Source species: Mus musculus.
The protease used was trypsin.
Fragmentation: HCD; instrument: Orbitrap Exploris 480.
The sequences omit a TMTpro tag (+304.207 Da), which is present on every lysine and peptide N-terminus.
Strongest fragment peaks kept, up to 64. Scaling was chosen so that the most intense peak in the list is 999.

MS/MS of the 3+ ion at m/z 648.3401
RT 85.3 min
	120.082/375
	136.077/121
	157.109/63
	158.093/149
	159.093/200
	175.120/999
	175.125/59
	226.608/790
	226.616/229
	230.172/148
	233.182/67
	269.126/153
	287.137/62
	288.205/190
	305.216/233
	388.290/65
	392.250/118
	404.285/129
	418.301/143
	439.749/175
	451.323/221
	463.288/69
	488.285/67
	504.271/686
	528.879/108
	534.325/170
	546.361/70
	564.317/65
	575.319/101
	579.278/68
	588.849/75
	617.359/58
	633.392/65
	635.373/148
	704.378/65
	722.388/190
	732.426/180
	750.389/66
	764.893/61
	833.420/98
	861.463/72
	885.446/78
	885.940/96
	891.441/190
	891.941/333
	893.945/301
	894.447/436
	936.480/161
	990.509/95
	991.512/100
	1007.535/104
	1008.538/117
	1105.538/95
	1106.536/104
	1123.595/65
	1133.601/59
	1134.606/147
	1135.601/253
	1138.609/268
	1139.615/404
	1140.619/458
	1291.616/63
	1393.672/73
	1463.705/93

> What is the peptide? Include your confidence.
SAATWDERFSALER - 0.99

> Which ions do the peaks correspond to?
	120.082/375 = imm. F
	136.077/121 = ?
	157.109/63 = y1-18
	158.093/149 = y1-17
	159.093/200 = imm. W
	175.120/999 = y1
	175.125/59 = ?
	226.608/790 = ?
	226.616/229 = ?
	230.172/148 = ?
	233.182/67 = ?
	269.126/153 = ?
	287.137/62 = y2-17
	288.205/190 = ?
	305.216/233 = whole tag
	388.290/65 = ?
	392.250/118 = b1
	404.285/129 = ?
	418.301/143 = ?
	439.749/175 = y7^2+
	451.323/221 = ?
	463.288/69 = b2
	488.285/67 = y4
	504.271/686 = y8^2+
	528.879/108 = ?
	534.325/170 = b3
	546.361/70 = ?
	564.317/65 = ?
	575.319/101 = y5
	579.278/68 = ?
	588.849/75 = ?
	617.359/58 = b4-18
	633.392/65 = ?
	635.373/148 = b4
	704.378/65 = y6-18
	722.388/190 = y6
	732.426/180 = ?
	750.389/66 = ?
	764.893/61 = ?
	833.420/98 = ?
	861.463/72 = y7-17
	885.446/78 = ?
	885.940/96 = ?
	891.441/190 = ?
	891.941/333 = ?
	893.945/301 = ?
	894.447/436 = ?
	936.480/161 = b6
	990.509/95 = y8-17
	991.512/100 = y8-17 iso1
	1007.535/104 = y8
	1008.538/117 = y8 iso1
	1105.538/95 = y9-17
	1106.536/104 = y9-17 iso1
	1123.595/65 = ?
	1133.601/59 = ?
	1134.606/147 = ?
	1135.601/253 = ?
	1138.609/268 = ?
	1139.615/404 = ?
	1140.619/458 = ?
	1291.616/63 = y10-17
	1393.672/73 = ?
	1463.705/93 = y12-17

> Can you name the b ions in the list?
b1, b2, b3, b4 and b6.

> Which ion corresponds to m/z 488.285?
Assignment for m/z 488.285: y4, i.e. the last 4 residues (ALER), charge 1+.

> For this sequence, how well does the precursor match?
That is an error of +5.9 ppm, since the calculated m/z is 648.3363.